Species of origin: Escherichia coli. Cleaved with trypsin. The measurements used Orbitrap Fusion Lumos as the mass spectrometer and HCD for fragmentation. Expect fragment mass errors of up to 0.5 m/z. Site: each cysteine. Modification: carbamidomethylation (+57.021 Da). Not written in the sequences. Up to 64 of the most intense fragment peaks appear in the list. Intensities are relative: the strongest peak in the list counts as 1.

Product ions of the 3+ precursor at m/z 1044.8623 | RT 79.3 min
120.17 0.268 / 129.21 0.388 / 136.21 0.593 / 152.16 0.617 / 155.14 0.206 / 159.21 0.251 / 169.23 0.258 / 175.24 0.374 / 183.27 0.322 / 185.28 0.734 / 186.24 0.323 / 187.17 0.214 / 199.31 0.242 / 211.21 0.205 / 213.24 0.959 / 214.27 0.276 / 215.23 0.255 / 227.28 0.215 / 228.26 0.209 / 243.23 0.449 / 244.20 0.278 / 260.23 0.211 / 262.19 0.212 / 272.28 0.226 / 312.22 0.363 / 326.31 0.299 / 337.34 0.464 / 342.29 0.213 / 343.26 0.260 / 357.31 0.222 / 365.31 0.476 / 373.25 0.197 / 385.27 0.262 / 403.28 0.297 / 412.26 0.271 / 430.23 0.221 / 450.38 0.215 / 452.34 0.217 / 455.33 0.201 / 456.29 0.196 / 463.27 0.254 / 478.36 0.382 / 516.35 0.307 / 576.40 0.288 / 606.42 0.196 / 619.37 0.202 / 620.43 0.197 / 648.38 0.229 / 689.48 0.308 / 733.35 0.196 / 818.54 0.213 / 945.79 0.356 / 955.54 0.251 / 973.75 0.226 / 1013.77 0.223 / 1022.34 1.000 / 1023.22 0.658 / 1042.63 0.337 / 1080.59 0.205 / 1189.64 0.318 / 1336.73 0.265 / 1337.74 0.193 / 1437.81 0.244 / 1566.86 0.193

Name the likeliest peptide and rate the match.
LVIECTGMADPGPIIQTFFSHEILCQR
Assignment confidence: 90%
Next best: none close

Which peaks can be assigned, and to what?
120.17 imm. F | 152.16 y2 2+ | 175.24 y1 | 185.28 a2 | 213.24 b2 | 326.31 b3 | 455.33 b4 | 463.27 y3 | 478.36 y7 2+ | 576.40 y4 | 689.48 y5 | 818.54 y6 | 955.54 y7 | 973.75 y16 2+ | 1022.34 y17 2+ | 1042.63 y8 | 1080.59 b20-H2O 2+ | 1189.64 y9 | 1336.73 y10 | 1337.74 y10 isotope | 1437.81 y11

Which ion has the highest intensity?
The peak at m/z 1022.34 is the ion y17 2+, which here means the last 17 residues (PGPIIQTFFSHEILCQR), charge 2+.